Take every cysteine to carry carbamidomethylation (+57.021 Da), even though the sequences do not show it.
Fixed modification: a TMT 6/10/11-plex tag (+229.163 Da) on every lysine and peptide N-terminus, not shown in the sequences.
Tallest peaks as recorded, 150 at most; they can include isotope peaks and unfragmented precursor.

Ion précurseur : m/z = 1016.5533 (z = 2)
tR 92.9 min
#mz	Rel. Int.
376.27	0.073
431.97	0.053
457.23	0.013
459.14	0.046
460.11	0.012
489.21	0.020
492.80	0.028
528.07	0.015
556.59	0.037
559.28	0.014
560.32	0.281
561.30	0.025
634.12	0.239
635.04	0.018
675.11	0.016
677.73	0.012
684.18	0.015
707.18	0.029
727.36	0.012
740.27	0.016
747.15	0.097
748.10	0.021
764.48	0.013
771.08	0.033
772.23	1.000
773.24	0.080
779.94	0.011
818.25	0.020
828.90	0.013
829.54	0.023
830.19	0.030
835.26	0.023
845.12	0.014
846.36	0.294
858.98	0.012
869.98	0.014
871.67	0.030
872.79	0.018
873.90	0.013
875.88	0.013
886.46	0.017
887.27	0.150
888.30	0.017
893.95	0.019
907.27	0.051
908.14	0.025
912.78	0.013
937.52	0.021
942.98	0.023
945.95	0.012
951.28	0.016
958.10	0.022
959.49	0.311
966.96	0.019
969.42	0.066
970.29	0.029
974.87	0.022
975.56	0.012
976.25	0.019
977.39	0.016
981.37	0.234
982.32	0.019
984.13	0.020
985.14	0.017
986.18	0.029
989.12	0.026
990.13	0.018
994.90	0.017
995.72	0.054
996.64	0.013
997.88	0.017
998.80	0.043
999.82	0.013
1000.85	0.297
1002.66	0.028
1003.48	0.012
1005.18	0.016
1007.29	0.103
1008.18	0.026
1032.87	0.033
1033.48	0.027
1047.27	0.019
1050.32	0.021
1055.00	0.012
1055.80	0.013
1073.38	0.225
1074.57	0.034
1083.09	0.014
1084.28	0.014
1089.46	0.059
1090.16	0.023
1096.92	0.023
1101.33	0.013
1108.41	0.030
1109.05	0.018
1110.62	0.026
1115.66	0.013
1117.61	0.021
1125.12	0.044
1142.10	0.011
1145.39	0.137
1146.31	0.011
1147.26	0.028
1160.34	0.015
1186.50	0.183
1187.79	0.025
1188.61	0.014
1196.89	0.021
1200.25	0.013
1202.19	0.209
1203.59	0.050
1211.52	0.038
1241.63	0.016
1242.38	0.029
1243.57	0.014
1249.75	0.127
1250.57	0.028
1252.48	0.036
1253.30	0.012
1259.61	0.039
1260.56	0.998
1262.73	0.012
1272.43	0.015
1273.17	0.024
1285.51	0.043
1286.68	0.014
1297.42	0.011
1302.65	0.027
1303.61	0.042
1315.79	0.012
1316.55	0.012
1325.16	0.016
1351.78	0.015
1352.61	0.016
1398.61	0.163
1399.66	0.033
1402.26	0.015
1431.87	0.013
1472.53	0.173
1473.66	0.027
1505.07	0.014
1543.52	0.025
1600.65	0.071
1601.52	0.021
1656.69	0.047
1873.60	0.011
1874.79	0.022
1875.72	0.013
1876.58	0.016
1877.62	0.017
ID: SDSDLVIWDPDALK
ID confidence: confident, 99%
Chemical formula: C86[13C]8H148N18[15N]2O29
Calculated mass: 2031.0930 Da
Precursor error: -0.5 ppm
Cleavages seen: 10 of 13
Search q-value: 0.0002
Taxon: Mus musculus
Observed mass: 2031.092 Da
Explained peaks: y2 489.21 | y3 560.32 | y5 772.23 | y6 887.27 | y7 1073.38 | y8 1186.50 | y9 1285.51 | y10 1398.61 | y12 1600.65 | b2 431.97 | b4 634.12 | b5 747.15 | b6 846.36 | b7 959.49 | b8 1145.39 | b9 1260.56 | b11 1472.53 | b12 1543.52 | b13 1656.69 | b9-H2O 1242.38 | precursor-H2O^2+ 1007.29 | y3 M+1 561.30 | b4 M+1 635.04 | b5 M+1 748.10 | y5 M+1 773.24 | y6 M+1 888.30 | y7 M+1 1074.57 | b8 M+1 1146.31 | b9-H2O M+1 1243.57 | y9 M+1 1286.68 | y10 M+1 1399.66 | b11 M+1 1473.66 | y12 M+1 1601.52

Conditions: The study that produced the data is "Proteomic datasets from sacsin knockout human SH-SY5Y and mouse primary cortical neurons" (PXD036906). The biological material was derived from Mus musculus. Protein digestion was performed with trypsin. The spectra were recorded with CID fragmentation. Fragments were measured at unit resolution, so match them within 0.5 m/z.